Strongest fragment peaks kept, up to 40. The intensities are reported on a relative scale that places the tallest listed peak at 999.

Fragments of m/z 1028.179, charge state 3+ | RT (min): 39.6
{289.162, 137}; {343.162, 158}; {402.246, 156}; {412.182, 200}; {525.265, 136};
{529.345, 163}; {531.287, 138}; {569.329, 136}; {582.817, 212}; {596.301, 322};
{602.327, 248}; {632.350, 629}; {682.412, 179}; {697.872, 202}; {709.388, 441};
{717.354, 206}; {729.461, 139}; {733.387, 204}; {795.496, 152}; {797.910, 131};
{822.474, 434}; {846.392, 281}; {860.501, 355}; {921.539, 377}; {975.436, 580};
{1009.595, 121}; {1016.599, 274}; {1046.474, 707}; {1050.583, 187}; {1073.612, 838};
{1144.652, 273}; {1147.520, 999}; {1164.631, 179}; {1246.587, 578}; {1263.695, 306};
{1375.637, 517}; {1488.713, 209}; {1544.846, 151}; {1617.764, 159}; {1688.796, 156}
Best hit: NPAEIALLVENVMAELEVTAEEDAELNR
Probability: 99%
Explained intensity: 65% | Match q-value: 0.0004 | Precursor neutral mass: 3081.515 Da | Stretches of unproven order: N1-E4, N27-R28
Peaks accounted for: 289.16 y2 | 343.16 internal VEN | 402.25 y3 | 412.18 b4 | 525.27 b5 | 531.29 y4 | 596.30 b6 | 602.33 y5 | 709.39 b7 | 717.35 y6 | 822.47 b8 | 846.39 y7 | 921.54 b9 | 975.44 y8 | 1046.47 y9 | 1050.58 b10 | 1147.52 y10 | 1164.63 b11 | 1246.59 y11 | 1263.70 b12 | 1375.64 y12 | 1488.71 y13 | 1617.76 y14 | 1688.80 y15

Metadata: Sample: Arabidopsis thaliana. GSrhino tag affinity purification on IgG magnetic beads from total protein extracts (some with DSP cross-linking or digitonin, or TAP), on-bead or in-solution Trypsin/Lys-C digestion, label-free LC-MS/MS on LTQ Orbitrap Velos or Q Exactive. enzyme=trypsin.